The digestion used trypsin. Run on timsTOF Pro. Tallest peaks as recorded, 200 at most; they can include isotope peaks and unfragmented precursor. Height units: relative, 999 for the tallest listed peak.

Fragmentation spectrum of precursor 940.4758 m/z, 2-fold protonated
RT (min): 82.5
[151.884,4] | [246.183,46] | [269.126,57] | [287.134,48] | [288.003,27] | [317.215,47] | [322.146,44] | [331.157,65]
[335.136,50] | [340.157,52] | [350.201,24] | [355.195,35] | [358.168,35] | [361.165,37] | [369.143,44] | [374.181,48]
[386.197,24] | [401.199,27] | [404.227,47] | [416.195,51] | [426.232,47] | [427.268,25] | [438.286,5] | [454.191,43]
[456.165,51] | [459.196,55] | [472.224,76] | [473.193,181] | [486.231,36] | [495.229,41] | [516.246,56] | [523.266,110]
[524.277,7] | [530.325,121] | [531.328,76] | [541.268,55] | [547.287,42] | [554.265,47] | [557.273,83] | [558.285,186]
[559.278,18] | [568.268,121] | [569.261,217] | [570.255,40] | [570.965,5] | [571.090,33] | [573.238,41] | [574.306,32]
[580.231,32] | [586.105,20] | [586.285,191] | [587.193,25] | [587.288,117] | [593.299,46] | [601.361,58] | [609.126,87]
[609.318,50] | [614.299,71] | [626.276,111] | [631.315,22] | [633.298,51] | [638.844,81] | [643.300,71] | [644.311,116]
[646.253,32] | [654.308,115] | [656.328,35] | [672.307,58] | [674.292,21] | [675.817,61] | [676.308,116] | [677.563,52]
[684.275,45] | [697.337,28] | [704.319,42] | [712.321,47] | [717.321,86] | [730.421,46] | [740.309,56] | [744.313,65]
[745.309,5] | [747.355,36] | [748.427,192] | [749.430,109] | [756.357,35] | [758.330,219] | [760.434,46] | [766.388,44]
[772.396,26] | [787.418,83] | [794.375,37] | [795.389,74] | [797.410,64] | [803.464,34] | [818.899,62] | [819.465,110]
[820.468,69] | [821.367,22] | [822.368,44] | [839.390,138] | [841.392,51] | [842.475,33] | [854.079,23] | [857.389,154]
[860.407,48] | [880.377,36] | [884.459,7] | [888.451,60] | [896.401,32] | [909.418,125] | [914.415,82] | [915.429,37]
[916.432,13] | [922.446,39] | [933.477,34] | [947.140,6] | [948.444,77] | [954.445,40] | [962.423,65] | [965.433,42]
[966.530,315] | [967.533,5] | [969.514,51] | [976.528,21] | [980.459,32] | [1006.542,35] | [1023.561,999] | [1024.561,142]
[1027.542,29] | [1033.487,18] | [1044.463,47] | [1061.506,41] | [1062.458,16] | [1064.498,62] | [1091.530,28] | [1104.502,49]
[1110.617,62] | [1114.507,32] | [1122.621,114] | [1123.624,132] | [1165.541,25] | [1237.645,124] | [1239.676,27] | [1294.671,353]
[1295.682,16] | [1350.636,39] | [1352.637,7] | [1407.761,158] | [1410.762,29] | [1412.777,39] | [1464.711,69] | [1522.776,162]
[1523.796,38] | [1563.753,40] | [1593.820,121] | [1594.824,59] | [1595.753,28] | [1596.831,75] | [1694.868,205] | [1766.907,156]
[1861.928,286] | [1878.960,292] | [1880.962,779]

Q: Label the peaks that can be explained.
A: 246.183 y2 +VK, 317.215 y3 +A, 530.325 y5 +NV, 601.361 y6 +A, 748.427 y7 +F, 819.465 y8 +A, 966.530 y9 +F, 1023.561 y10 +G, 1122.621 y11 +V, 1237.645 y12 +D, 1294.671 y13 +G, 1407.761 y14 +I, 1522.776 y15 +D, 1593.820 y16 +A, 797.410 y16^2, 1694.868 y17 +T, 287.134 b3 +NAT, 358.168 b4 +A, 473.193 b5 +D, 586.285 b6 +I, 643.300 b7 +G, 758.330 b8 +D, 857.389 b9 +V, 914.415 b10 +G, 1350.636 b14, 1563.753 b16 +NV, 1006.542 y10-NH3, 638.844 y13-H2O^2, 269.126 b3-H2O, 340.157 b4-H2O, 456.165 b5-NH3, 568.268 b6-H2O, 569.261 b6-NH3, 626.276 b7-NH3, 740.309 b8-H2O, 839.390 b9-H2O, 896.401 b10-H2O, 1044.463 b11-NH3, 1114.507 b12-H2O, 558.285 a6, 401.199 internal TADI, 531.328 y5+i, 587.288 b6+i, 749.430 y7+i, 820.468 y8+i, 967.533 y9+i, 1024.561 y10+i, 1123.624 y11+i, 1295.682 y13+i, 1594.824 y16+i

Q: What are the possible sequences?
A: NATADIGDVGFAFANVAVK
Confidence: almost certain, 99%

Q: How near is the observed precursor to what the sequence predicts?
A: We calculate m/z 940.4811, so the error is -5.6 ppm.

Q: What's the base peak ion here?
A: That's y10 at m/z 1023.561, in other words the last 10 residues (GFAFANVAVK), charge 1+.

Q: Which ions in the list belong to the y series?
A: y2, y3, y5, y6, y7, y8, y9, y10, y11, y12, y13, y14, y15, y16 and y17.

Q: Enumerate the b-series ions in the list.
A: b3, b4, b5, b6, b7, b8, b9, b10, b14 and b16.